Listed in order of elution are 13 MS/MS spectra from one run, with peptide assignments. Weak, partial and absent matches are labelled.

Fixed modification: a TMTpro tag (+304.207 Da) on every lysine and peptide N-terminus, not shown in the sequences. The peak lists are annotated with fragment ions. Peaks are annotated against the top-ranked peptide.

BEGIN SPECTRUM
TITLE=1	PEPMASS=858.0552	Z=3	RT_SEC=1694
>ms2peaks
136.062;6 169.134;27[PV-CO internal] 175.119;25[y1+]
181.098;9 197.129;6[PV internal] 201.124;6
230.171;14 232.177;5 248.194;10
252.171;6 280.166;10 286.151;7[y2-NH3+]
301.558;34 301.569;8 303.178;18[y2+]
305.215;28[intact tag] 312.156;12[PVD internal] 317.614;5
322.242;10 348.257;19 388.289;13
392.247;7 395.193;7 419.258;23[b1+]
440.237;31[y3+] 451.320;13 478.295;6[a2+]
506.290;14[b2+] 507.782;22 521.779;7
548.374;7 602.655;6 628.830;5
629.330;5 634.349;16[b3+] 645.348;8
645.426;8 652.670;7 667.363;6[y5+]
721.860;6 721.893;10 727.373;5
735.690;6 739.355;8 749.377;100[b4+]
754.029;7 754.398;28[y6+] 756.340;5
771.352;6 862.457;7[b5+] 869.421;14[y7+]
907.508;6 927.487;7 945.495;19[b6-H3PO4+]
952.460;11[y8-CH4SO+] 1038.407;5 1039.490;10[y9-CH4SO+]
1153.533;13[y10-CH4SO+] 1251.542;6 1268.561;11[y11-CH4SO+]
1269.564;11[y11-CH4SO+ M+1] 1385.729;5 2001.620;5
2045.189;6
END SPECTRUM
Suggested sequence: NSQDIT(+79.97)PVDNSM(+15.99)DSNIHQR selected as M+1 (prob. 0.98)
Chemical formula: C94[13C]7H165N30[15N]2O42PS
Bond coverage: 11 of 18
Protein: Neogenin (Neo1, P97798)
Protein positions: 1224-1242

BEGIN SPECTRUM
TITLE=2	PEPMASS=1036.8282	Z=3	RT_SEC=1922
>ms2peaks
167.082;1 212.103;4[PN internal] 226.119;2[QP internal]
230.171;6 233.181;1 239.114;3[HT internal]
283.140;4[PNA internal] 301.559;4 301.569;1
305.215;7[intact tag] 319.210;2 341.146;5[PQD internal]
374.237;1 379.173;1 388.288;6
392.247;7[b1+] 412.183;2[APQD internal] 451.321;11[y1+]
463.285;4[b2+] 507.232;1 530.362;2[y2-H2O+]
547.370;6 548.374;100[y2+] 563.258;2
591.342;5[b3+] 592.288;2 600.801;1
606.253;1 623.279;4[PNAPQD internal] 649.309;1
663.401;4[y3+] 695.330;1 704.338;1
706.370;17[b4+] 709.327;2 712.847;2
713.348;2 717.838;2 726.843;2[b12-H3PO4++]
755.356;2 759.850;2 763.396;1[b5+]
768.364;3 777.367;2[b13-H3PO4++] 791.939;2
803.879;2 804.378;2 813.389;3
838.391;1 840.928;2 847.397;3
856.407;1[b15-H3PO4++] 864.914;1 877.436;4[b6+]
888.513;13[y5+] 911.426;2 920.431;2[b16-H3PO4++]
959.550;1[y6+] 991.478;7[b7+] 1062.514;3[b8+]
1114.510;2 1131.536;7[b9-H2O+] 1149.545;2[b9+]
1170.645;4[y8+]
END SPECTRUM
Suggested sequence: SAQDGNNASPS(+79.97)HTASQPNAPQDPK selected as M+1 (prob. 0.60); else SAQDGNNAS(+79.97)PSHTASQPNAPQDPK selected as M+1 (prob. 0.25); else SAQDGNNASPSHT(+79.97)ASQPNAPQDPK selected as M+1 (prob. 0.05)
Protein: E3 ubiquitin-protein ligase DZIP3 (Dzip3, Q7TPV2)
Protein positions: 1097-1120

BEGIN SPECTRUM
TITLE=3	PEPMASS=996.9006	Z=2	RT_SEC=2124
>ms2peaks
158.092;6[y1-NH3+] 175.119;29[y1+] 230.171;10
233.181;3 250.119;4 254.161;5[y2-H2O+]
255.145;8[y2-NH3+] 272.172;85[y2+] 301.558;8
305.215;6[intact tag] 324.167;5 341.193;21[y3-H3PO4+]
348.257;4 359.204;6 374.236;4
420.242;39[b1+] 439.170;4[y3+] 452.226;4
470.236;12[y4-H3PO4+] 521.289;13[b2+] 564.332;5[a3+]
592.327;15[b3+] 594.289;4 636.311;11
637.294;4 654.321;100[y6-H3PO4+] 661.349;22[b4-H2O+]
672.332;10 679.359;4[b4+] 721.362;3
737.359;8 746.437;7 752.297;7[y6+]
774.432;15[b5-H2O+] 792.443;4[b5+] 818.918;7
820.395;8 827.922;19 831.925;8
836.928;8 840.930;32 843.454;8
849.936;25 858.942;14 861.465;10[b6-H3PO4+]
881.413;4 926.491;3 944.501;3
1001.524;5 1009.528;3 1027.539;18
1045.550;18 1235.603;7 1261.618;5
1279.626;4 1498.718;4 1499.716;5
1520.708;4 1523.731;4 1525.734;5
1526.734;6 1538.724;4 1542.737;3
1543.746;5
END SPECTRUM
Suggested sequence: DTASLS(+79.97)TT(+79.97)PSES(+79.97)PR (prob. 0.75); else DTASLST(+79.97)T(+79.97)PSES(+79.97)PR (prob. 0.15); else DTASLS(+79.97)T(+79.97)TPSES(+79.97)PR (prob. 0.10)
Protein: Gephyrin (Gphn, Q8BUV3)
Protein positions: 259-272

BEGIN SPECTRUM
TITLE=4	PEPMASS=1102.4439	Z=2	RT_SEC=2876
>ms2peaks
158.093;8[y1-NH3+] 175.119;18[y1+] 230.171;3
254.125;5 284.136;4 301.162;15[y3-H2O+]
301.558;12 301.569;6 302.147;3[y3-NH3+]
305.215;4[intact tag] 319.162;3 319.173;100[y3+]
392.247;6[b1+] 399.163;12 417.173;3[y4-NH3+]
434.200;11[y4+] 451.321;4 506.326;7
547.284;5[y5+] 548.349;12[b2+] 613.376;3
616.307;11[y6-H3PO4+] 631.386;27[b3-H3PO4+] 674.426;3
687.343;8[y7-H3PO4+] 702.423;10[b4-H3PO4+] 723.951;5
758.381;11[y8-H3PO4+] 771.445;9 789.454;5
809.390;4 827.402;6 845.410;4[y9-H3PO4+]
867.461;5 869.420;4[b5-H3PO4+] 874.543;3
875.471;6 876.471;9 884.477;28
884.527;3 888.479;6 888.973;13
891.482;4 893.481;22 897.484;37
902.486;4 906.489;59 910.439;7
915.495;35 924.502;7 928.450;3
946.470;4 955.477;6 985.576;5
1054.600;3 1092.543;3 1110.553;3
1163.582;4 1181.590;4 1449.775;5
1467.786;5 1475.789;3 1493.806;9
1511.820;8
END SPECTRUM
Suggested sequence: SRT(+79.97)AS(+79.97)LT(+79.97)SAAS(+79.97)IDGSR (prob. 0.60); else SRT(+79.97)ASLT(+79.97)S(+79.97)AAS(+79.97)IDGSR (prob. 0.25); else SRT(+79.97)AS(+79.97)LTS(+79.97)AAS(+79.97)IDGSR (prob. 0.05)
Protein: Protein NDRG2 (Ndrg2, Q9QYG0)
Protein positions: 328-343

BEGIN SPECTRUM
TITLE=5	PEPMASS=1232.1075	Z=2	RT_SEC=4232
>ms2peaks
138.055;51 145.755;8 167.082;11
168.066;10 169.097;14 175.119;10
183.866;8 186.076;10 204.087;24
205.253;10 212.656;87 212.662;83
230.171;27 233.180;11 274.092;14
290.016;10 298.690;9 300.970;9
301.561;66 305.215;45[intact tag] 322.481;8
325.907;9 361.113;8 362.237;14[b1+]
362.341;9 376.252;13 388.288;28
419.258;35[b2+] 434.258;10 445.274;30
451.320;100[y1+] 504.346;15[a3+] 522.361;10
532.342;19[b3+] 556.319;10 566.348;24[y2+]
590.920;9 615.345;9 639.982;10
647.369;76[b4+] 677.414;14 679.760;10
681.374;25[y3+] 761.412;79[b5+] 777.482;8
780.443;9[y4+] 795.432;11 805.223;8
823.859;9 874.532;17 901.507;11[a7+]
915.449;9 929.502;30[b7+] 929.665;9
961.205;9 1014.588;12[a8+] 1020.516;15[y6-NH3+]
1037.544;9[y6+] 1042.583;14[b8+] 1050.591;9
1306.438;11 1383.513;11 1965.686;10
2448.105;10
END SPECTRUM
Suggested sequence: GGIDNPAIT(+79.97)SDQEVDDK selected as M+1 (prob. 0.50); else GGIDNPAITS(+79.97)DQEVDDK selected as M+1 (prob. 0.50)
Protein: Rho GTPase-activating protein 5 (Arhgap5, P97393)
Protein positions: 1210-1226

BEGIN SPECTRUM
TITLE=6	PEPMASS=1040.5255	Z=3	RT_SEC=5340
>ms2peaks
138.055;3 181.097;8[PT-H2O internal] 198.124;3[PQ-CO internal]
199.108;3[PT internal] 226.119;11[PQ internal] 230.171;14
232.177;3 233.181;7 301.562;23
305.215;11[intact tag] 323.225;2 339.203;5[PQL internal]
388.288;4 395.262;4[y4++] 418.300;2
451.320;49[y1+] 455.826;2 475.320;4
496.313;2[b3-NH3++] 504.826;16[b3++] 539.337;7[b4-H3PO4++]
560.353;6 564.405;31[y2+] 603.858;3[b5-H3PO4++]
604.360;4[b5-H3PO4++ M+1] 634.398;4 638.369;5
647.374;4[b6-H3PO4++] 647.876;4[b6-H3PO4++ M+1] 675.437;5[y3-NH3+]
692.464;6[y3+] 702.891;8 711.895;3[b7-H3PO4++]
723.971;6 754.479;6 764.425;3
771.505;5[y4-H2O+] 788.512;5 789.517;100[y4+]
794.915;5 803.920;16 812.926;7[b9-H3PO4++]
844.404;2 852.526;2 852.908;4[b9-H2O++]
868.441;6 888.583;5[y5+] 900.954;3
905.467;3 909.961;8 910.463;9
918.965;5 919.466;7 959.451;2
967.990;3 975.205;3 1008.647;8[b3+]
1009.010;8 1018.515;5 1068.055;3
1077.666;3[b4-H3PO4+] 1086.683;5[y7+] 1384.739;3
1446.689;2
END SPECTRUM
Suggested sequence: KRDS(+79.97)ESESDET(+79.97)PTVPQLK selected as M+1 (prob. 0.70); else KRDS(+79.97)ESES(+79.97)DETPTVPQLK selected as M+1 (prob. 0.25)
Protein: H/ACA ribonucleoprotein complex subunit DKC1 (Dkc1, Q9ESX5)
Protein positions: 448-465

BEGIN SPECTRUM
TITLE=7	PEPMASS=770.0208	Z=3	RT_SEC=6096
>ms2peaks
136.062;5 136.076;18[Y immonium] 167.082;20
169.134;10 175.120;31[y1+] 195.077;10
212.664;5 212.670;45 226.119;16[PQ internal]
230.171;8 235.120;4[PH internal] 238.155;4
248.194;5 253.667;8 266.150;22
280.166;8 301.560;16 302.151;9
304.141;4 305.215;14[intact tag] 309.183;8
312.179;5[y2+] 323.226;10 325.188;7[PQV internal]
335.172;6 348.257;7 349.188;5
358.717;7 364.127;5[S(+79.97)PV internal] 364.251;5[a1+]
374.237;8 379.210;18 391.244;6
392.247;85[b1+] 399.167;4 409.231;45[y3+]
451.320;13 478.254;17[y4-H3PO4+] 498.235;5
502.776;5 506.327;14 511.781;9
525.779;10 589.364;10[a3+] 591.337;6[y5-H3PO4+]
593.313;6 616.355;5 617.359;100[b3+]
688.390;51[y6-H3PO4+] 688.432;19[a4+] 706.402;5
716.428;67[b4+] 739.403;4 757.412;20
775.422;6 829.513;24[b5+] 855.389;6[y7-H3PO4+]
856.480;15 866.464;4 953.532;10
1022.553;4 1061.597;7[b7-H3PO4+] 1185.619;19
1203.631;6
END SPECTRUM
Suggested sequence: SPQVLYS(+79.97)PVS(+79.97)PLS(+79.97)PHR (prob. 0.90); else SPQVLY(+79.97)S(+79.97)PVSPLS(+79.97)PHR (prob. 0.05)
Chemical formula: C88[13C]7H154N23[15N]2O35P3
Mass error: -0.9 ppm
Bond coverage: 7 of 15
Protein: Protein bassoon (Bsn, O88737)
Protein positions: 2799-2814

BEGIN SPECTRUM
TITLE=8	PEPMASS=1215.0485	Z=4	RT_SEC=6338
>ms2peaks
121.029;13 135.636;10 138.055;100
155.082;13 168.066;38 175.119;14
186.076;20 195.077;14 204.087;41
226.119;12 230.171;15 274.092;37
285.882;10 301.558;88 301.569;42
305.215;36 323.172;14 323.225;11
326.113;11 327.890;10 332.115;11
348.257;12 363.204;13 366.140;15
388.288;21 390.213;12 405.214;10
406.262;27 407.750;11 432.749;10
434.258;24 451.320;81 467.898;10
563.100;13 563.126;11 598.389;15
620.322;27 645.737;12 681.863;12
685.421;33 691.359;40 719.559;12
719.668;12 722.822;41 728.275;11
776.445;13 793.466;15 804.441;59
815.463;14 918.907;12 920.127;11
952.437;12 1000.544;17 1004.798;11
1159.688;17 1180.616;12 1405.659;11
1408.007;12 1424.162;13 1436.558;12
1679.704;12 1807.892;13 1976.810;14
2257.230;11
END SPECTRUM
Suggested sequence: unassigned

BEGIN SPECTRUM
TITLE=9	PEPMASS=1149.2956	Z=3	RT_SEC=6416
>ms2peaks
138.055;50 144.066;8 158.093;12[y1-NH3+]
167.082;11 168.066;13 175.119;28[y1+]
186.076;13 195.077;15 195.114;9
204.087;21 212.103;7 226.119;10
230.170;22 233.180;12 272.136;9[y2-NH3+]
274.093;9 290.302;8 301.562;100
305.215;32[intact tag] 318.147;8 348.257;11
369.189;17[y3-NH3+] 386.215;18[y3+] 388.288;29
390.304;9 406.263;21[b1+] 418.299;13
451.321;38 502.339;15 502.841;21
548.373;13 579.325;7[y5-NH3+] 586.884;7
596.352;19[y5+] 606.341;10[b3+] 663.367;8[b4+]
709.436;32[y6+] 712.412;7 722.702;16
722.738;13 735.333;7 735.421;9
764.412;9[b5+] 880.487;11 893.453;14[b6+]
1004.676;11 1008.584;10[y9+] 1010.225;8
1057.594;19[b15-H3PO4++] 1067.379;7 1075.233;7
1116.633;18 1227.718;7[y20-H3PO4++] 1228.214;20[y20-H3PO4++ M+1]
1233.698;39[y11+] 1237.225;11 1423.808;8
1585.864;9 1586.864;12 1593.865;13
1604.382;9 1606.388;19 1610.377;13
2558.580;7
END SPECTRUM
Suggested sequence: TAEGTEPKPQGAIRS(+79.97)PQGLELPLPNR selected as M+1 (prob. 0.90)
Chemical formula: C135[13C]14H249N38[15N]4O48P
Bond coverage: 11 of 25
Protein: Ankyrin-2 (Ank2, Q8C8R3)
Protein positions: 2350-2375

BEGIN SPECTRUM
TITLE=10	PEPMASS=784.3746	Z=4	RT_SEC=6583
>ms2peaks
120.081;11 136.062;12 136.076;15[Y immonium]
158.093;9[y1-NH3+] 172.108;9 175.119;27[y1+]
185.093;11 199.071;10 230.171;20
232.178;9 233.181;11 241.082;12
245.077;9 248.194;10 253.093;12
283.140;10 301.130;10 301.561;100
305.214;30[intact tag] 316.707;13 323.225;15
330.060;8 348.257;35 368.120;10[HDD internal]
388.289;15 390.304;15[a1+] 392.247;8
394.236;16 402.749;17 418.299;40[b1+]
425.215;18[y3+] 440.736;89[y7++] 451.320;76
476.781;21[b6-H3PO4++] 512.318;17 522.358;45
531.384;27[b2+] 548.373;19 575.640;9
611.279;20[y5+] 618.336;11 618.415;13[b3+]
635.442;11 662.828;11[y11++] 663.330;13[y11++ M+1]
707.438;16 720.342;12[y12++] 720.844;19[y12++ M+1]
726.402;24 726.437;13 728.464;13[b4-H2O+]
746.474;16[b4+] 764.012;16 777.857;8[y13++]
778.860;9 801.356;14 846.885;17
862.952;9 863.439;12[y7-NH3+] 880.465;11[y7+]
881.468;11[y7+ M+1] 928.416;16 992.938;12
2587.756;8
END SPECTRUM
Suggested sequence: LLSQHS(+79.97)VEYHDDELSDLRGESYR selected as M+2 (prob. 0.90); else LLSQHSVEY(+79.97)HDDELSDLRGESYR selected as M+2 (prob. 0.05)
Chemical formula: C125[13C]7H204N35[15N]2O49P
Bond coverage: 11 of 22
Protein: 480-kDa ankyrinG (Ank3, W6PPR4)
Protein positions: 2430-2452

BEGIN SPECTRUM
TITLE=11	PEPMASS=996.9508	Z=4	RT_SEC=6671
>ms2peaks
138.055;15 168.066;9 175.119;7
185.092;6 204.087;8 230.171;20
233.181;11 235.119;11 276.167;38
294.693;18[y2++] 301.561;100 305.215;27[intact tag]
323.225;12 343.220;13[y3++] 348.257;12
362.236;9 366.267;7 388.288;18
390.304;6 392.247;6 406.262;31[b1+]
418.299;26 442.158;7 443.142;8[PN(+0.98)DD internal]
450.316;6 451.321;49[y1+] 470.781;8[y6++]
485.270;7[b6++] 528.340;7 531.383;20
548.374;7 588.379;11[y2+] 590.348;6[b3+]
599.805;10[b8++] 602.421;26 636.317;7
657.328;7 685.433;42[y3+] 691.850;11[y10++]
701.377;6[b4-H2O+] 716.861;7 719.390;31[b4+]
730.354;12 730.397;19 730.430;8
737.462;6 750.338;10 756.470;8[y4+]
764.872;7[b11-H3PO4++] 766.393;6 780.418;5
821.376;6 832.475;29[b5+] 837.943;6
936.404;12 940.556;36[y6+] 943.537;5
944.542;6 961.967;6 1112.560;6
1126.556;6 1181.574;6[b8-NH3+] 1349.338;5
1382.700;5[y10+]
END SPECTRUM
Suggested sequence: TPSELHNDNFS(+79.97)LSTIAEGS(+79.97)HPN(+0.98)DDPSAPHK selected as M+1 (prob. 0.85)
Chemical formula: C152[13C]14H255N41[15N]4O64P2
Bond coverage: 12 of 29
Protein: Isoform 2 of Chondroitin sulfate proteoglycan 5 (Cspg5, Q71M36-2)
Protein positions: 465-494

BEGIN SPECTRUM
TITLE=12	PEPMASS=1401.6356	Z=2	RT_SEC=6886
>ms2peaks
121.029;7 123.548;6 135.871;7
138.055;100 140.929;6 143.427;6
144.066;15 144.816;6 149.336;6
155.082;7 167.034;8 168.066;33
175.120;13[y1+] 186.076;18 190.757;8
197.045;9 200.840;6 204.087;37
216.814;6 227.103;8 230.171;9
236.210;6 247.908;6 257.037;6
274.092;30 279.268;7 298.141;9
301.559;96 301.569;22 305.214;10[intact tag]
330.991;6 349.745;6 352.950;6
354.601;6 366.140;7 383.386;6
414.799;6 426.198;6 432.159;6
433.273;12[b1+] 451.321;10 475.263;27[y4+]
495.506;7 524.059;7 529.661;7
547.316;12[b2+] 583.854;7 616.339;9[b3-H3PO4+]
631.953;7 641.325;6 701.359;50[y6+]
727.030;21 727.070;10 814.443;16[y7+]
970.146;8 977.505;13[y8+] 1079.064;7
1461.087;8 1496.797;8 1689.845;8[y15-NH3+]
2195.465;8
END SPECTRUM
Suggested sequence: QNS(+79.97)AT(+79.97)ESAESIEIYIPEAQTR selected as M+1 (prob. 0.35); else QNS(+79.97)ATES(+79.97)AESIEIYIPEAQTR selected as M+1 (prob. 0.20); else QNS(+79.97)ATESAES(+79.97)IEIYIPEAQTR selected as M+1 (prob. 0.20)

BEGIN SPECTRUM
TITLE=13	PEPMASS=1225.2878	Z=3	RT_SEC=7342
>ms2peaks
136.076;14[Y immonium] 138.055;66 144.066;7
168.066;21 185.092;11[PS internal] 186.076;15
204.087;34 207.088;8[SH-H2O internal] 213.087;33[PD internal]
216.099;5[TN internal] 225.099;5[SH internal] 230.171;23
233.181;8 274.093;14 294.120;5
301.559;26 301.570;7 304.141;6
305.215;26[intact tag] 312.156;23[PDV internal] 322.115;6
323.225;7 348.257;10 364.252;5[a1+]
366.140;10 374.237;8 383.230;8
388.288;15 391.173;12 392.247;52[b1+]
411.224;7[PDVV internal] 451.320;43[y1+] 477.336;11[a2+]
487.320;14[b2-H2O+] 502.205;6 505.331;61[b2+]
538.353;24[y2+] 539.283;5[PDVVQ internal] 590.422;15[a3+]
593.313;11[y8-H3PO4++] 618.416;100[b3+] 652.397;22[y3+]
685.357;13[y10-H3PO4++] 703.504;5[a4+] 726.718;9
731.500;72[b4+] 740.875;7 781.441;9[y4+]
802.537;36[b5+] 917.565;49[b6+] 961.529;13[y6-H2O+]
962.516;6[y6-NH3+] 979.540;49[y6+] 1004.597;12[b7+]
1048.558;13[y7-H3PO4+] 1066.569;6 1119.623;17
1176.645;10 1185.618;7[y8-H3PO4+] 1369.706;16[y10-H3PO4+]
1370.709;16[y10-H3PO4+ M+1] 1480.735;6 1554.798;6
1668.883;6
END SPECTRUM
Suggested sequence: SLLLADSNGYTNLPDVVQPSHS(+79.97)PTENSK selected as M+2 (prob. 0.95)
Chemical formula: C144[13C]14H254N37[15N]4O56P
Bond coverage: 12 of 27
Protein: Misshapen-like kinase 1 (Mink1, Q9JM52)
Protein positions: 873-900

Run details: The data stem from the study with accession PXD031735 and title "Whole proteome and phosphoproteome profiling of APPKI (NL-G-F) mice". Sample from Mus musculus. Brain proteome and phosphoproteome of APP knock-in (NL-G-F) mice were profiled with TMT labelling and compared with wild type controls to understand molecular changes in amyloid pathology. Experimental condition: material: brain. Enzyme: trypsin. Acquisition details: instrument Q Exactive HF, fragmentation HCD.